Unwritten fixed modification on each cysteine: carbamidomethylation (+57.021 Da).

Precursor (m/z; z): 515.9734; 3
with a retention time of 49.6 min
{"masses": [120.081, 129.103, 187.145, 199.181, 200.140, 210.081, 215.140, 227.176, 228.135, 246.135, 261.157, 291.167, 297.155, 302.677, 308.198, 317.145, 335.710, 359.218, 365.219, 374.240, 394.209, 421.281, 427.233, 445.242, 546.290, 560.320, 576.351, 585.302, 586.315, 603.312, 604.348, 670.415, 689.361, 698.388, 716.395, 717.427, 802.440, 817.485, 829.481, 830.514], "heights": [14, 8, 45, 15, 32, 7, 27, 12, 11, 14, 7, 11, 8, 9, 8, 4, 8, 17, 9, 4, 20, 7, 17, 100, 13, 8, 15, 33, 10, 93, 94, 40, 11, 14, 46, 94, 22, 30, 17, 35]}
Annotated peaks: 291.167 (y3 +SGK), 445.242 (y5 +PG), 546.290 (y6 +T), 603.312 (y7 +G), 716.395 (y8 +L), 829.481 (y9 +L), 297.155 (b4), 394.209 (b5 +P), 604.348 (b7 +PL), 717.427 (b8 +L), 830.514 (b9 +L), 129.103 (y1-H2O), 427.233 (y5-H2O), 585.302 (y7-H2O), 698.388 (y8-H2O), 576.351 (a7), 199.181 (int. LL-CO), 227.176 (int. LL), 308.198 (int. PPL), 365.219 (int. GPPL), 421.281 (int. PPLL)
Best hit: PAAGPPLLLLGTPGSGK
Assignment confidence: 0.99
Other contenders: none in contention
Chemical formula: C71H120N18O20
Theoretical neutral mass: 1544.8926 Da
Mass error: +3.7 ppm
Share of listed intensity explained: 67%
Species: Homo sapiens
Observed mass: 1544.898 Da
Residues the ladder does not order: P1-G4, P6-L7, P13-G14, S15-K17

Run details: This sample is of Homo sapiens origin. Cleaved with trypsin. Precursor fragmentation: HCD.